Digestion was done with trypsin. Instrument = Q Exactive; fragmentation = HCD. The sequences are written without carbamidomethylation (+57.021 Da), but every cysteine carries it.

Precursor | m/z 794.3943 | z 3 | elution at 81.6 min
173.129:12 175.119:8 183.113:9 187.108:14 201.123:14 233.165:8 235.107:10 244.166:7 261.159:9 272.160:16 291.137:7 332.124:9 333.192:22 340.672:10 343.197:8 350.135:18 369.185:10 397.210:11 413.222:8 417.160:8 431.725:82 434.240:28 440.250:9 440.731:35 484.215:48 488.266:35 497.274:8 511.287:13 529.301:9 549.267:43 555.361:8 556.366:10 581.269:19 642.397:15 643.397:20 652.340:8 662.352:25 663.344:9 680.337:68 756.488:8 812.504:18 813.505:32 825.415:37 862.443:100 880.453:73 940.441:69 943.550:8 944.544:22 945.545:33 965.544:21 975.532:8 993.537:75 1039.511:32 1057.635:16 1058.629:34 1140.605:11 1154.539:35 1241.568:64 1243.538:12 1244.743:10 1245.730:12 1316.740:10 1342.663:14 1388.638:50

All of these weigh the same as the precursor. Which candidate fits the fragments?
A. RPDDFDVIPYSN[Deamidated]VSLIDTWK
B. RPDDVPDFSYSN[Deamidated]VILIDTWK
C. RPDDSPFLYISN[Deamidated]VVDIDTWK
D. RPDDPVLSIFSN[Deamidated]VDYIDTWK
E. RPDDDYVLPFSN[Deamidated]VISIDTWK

D, peptide RPDDPVLSIFSN[Deamidated]VDYIDTWK. Matched fragment ions of the b and y series: 6 for A, 8 for B, 8 for C, 23 for D and 6 for E.

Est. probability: 99%
Interpreted peaks:
internal-LS-CO 173.129
internal-LS-H2O 183.113
internal-LS 201.123
internal-IF-CO 233.165
internal-FS 235.107
internal-IF 261.159
b5^2 291.137
internal-FSN[Deamidated]-H2O 332.124
y2 333.192
b6^2 340.672
internal-FSN[Deamidated] 350.135
b3 369.185
b7^2 397.210
internal-SN[Deamidated]VD 417.160
b8-H2O^2 431.725
y3 434.240
b8^2 440.731
b4 484.215
b9-H2O^2 488.266
b9^2 497.274
y4 549.267
b5 581.269
a6 652.340
y5 662.352
b6 680.337
y6 825.415
b8-H2O 862.443
b8 880.453
y7 940.441
a9 965.544
b9-H2O 975.532
b9 993.537
y8 1039.511
b10 1140.605
y9 1154.539
y10 1241.568
b12 1342.663
y11 1388.638